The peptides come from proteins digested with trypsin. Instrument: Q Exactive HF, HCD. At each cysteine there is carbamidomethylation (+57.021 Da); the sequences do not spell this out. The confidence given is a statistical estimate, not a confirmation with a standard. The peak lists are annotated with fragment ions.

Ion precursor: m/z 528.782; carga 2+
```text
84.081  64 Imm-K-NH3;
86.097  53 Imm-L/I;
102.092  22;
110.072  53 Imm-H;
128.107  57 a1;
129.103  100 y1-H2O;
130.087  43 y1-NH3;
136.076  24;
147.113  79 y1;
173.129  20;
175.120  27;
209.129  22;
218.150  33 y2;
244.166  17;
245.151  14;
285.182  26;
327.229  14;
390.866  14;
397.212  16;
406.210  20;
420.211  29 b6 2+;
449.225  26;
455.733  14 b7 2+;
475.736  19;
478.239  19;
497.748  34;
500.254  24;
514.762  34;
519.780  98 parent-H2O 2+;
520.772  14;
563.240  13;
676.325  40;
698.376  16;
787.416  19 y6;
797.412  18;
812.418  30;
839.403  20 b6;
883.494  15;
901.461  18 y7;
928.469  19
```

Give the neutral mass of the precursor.
1055.549 Da, found by subtracting 1.00728 from the m/z and multiplying the difference by 2.

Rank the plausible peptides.
[Acetyl]-LNFREHAK [0.85]; or none of these [0.15]

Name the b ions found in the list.
b6 and b7.